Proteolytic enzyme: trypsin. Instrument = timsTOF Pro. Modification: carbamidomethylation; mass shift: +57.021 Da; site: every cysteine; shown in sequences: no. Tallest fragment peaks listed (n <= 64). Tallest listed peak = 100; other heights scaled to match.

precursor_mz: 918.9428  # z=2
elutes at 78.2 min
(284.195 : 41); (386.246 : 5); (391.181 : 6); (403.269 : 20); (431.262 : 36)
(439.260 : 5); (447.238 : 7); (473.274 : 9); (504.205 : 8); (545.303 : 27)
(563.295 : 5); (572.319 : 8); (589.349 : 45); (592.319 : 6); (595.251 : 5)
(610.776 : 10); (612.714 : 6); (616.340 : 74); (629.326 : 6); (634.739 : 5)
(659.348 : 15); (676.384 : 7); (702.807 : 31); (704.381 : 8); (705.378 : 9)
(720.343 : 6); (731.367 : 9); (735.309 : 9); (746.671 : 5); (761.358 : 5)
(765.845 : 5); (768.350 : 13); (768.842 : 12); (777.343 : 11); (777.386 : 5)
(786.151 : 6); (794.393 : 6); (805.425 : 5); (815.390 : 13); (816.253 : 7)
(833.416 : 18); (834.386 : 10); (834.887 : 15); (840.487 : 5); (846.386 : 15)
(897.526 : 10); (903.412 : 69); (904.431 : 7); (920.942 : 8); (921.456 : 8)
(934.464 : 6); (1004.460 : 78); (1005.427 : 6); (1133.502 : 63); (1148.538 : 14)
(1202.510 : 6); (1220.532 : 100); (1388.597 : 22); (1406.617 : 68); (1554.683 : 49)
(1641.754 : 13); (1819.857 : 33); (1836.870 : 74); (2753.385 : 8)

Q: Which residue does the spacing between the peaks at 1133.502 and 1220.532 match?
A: Subtraction gives 87.030, which matches the residue mass of serine (S) (87.032).

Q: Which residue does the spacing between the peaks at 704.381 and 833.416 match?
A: Gap: 129.035 | Match: glutamate (E) | Residue mass: 129.043

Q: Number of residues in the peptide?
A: The peptide is 16 residues long.

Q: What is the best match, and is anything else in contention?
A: GILFWSETGDDAQIER - 0.99

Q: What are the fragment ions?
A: y4 = 545.303; y5 = 616.340; y6 = 731.367; y7 = 846.386; y8 = 903.412; y9 = 1004.460; y10 = 1133.502; y11 = 1220.532; y11(2+) = 610.776; y12 = 1406.617; y13(2+) = 777.343; b3 = 284.195; b4 = 431.262; b6 = 704.381; b7 = 833.416; b8 = 934.464; y12-18 = 1388.597; a4 = 403.269; a7 = 805.425; p = 1836.870; internal-LFW = 447.238; internal-WSET = 504.205

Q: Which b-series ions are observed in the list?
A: b3, b4, b6, b7 and b8.

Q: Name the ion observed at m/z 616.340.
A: The ion y5 gives the peak at m/z 616.340; it corresponds to the last 5 residues (AQIER), charge 1+.

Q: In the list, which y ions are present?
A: y4, y5, y6, y7, y8, y9, y10, y11, y12 and y13.

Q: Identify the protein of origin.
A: Low-density lipoprotein receptor-related protein 2-like isoform X2 (LOC113072713, A0A6P6MYQ4, Carassius auratus), residues 678 to 693.